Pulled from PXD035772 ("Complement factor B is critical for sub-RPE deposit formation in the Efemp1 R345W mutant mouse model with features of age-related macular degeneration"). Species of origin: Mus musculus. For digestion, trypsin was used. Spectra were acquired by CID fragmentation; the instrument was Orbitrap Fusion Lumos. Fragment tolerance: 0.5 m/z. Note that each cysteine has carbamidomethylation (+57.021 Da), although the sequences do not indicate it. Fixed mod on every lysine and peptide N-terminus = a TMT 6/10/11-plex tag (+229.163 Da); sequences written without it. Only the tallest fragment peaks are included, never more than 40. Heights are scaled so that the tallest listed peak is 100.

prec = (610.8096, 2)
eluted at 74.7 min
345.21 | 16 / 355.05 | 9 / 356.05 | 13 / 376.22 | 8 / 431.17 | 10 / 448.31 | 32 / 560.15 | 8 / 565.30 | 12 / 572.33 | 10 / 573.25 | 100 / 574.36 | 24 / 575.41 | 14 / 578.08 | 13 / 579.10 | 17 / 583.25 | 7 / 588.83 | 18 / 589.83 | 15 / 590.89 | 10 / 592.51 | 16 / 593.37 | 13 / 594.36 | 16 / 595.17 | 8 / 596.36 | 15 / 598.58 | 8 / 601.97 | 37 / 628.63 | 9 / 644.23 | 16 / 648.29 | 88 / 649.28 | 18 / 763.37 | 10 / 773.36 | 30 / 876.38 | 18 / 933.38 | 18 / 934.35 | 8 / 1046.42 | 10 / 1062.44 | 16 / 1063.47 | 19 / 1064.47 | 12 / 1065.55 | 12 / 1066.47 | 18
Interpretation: DLDAECLR
Posterior probability: 99%
Modifications: only the fixed ones | Formula: C47[13C]4H86N13[15N]O18S | Calculated mass: 1219.6070 Da | Matched intensity: 59% | Cleavages seen: 7 of 7 | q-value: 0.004 | From protein: Keratin, type II cytoskeletal 80 (Krt80, Q0VBK2) | Location: 191-198 | Organism: Mus musculus | Residues the ladder does not order: none
Peak identities:
345.21 | 16 (b1) / 355.05 | 9 (n/a) / 356.05 | 13 (n/a) / 376.22 | 8 (n/a) / 431.17 | 10 (y3-17) / 448.31 | 32 (y3) / 560.15 | 8 (y4-17) / 565.30 | 12 (n/a) / 572.33 | 10 (n/a) / 573.25 | 100 (b3) / 574.36 | 24 (b3 M+1) / 575.41 | 14 (n/a) / 578.08 | 13 (n/a) / 579.10 | 17 (n/a) / 583.25 | 7 (n/a) / 588.83 | 18 (n/a) / 589.83 | 15 (n/a) / 590.89 | 10 (n/a) / 592.51 | 16 (n/a) / 593.37 | 13 (n/a) / 594.36 | 16 (n/a) / 595.17 | 8 (n/a) / 596.36 | 15 (n/a) / 598.58 | 8 (n/a) / 601.97 | 37 (p-18(2+)) / 628.63 | 9 (n/a) / 644.23 | 16 (b4) / 648.29 | 88 (y5) / 649.28 | 18 (y5 M+1) / 763.37 | 10 (y6) / 773.36 | 30 (b5) / 876.38 | 18 (y7) / 933.38 | 18 (b6) / 934.35 | 8 (b6 M+1) / 1046.42 | 10 (b7) / 1062.44 | 16 (n/a) / 1063.47 | 19 (n/a) / 1064.47 | 12 (n/a) / 1065.55 | 12 (n/a) / 1066.47 | 18 (n/a)